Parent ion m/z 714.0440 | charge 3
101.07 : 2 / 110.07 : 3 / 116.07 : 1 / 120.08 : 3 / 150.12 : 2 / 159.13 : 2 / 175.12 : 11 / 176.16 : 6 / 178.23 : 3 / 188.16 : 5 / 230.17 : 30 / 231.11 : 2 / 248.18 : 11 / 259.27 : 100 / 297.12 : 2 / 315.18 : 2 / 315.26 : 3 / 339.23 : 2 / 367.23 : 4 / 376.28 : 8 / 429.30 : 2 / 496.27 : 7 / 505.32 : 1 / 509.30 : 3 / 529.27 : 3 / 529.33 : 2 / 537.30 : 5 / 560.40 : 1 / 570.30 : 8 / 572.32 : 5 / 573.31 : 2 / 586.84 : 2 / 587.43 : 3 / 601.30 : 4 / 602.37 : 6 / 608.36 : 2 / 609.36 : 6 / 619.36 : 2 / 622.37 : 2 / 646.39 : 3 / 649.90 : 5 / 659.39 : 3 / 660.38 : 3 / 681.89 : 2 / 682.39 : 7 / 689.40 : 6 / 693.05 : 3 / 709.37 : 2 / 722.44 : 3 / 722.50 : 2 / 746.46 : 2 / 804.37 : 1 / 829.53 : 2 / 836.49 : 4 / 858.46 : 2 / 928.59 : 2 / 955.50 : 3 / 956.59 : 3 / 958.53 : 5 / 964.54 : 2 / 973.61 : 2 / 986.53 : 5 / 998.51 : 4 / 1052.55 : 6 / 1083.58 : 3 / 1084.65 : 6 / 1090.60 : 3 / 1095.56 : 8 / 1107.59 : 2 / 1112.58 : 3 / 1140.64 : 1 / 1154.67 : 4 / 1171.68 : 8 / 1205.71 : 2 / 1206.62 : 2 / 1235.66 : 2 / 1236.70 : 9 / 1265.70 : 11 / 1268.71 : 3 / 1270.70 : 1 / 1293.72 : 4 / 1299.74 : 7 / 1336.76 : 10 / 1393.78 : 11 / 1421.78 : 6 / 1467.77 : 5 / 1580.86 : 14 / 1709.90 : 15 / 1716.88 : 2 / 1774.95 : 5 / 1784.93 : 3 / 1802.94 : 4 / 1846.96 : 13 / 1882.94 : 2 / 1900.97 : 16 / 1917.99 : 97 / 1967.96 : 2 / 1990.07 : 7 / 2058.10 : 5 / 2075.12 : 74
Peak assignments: none
Sequence: no confident match
Measured neutral mass: 2139.110 Da

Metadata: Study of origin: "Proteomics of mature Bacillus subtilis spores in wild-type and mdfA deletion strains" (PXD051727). Species: Bacillus subtilis PY79. Experimental condition: strain: PY79; material: mature spores; extract: high pH reversed-phase peptide fraction; fraction: 5. The digest was prepared with trypsin. The instrument was Orbitrap Fusion.